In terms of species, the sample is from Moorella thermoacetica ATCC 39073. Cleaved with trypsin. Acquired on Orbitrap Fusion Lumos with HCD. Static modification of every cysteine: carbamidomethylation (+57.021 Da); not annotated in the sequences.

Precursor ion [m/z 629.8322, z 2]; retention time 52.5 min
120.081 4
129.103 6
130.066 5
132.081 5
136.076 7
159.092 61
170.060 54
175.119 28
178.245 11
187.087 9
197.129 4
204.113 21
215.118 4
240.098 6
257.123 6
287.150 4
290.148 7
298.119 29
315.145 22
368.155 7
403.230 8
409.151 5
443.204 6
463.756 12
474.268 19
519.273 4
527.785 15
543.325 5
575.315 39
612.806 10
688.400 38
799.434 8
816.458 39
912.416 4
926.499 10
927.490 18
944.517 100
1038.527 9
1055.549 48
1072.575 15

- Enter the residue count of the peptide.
  Peptide length = 10 residues.

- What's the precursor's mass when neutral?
  1257.650 Da, which is the difference m/z − 1.00728 multiplied by 2.

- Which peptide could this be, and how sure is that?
  WQQQLTALDR
How sure: very high

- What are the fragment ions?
  944.517 y8+ | 159.092 immonium W | 1055.549 y9-NH3+ | 575.315 y5+ | 816.458 y7+ | 688.400 y6+ | 298.119 b2-NH3+ | 175.119 y1+ | 315.145 b2+ | 474.268 y4+ | 927.490 y8-NH3+ | 1072.575 y9+ | 527.785 y9-H2O++ | 463.756 y8-H2O++ | 926.499 y8-H2O+ | 403.230 y3+ | 799.434 y7-NH3+ | 290.148 y2+ | 443.204 b3+ | 257.123 QQ internal | 287.150 a2+

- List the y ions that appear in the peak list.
  y1, y2, y3, y4, y5, y6, y7, y8 and y9.